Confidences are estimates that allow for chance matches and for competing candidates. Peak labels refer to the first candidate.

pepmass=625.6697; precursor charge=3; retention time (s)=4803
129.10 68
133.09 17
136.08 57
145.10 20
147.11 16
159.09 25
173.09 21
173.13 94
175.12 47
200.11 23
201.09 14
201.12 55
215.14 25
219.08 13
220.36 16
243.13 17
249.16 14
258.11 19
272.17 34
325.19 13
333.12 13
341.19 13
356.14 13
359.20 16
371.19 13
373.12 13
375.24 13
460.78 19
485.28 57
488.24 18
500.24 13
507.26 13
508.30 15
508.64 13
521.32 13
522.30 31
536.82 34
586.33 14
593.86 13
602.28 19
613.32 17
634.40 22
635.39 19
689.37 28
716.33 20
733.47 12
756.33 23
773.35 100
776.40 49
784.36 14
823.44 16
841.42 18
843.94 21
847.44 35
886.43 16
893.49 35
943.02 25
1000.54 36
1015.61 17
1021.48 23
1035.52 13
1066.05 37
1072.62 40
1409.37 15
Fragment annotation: 175.12 is y1; 521.32 is y4; 634.40 is y5; 733.47 is y6; 1015.61 is y9; 508.30 is y9 2+; 1072.62 is y10; 536.82 is y10 2+; 373.12 is b4-H2O; 219.08 is a2; 159.09 is imm. W
Peptide candidates:
  MDGSIWLGPNAVLAFKR | fairly high
Modified residues: none | Molecular formula: C86H135N23O22S | Monoisotopic mass: 1873.9873 Da | Precursor error: -0.0 ppm | Matched intensity: 16% | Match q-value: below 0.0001 | Species: Homo sapiens | Observed mass: 1873.987 Da

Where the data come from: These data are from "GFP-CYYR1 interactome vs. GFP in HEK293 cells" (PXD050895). Derived from Homo sapiens. Sample conditions: strain: HEK293; material: cell lysate; extract: GFP-Trap affinity pull-down. The enzyme used for digestion was trypsin. Fragment spectra were generated by HCD and measured on Q Exactive HF-X.